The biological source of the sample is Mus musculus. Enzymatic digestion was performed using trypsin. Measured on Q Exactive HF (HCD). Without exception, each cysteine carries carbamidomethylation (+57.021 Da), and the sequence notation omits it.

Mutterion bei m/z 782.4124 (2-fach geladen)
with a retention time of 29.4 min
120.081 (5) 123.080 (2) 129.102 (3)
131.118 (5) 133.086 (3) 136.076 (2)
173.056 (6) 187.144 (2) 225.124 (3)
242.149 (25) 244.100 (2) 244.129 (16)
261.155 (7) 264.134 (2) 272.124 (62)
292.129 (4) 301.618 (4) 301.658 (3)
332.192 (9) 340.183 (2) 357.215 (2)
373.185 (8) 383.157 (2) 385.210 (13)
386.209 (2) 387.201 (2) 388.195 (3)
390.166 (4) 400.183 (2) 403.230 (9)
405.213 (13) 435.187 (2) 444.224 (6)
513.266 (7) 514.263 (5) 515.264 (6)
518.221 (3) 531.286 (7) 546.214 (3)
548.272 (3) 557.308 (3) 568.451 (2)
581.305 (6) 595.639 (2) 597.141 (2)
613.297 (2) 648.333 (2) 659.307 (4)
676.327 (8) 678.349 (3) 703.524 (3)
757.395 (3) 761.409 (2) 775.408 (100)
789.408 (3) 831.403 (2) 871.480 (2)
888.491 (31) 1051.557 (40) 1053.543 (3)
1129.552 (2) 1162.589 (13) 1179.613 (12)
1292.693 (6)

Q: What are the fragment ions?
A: 261.155 y3 +GGK; 332.192 y4 +A; 403.230 y5 +A; 531.286 y6 +Q; 678.349 y7 +F; 775.408 y8 +P; 888.491 y9 +L; 1051.557 y10 +Y; 1179.613 y11 +Q; 1292.693 y12 +L; 173.056 b2 +DG; 272.124 b3 +V; 385.210 b4 +L; 513.266 b5 +Q; 676.327 b6 +Y; 789.408 b7 +L; 129.102 y1-H2O; 514.263 y6-NH3; 1162.589 y11-NH3; 659.307 b6-NH3; 244.129 a3; 357.215 a4; 648.333 a6; 242.149 internal LQ; 264.134 internal QY-CO; 292.129 internal QY; 373.185 internal PFQ; 405.213 internal LQY; 444.224 internal PFQA; 120.081 F immonium; 136.076 Y immonium

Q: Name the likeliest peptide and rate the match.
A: DGVLQYLPFQAAGGK [99%]

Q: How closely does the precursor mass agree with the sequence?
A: That is an error of +0.6 ppm, since the calculated m/z is 782.4119.

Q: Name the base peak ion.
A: m/z 775.408 is assigned as y8, that is, the last 8 residues (PFQAAGGK), charge 1+.

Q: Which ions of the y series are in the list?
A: y3, y4, y5, y6, y7, y8, y9, y10, y11 and y12.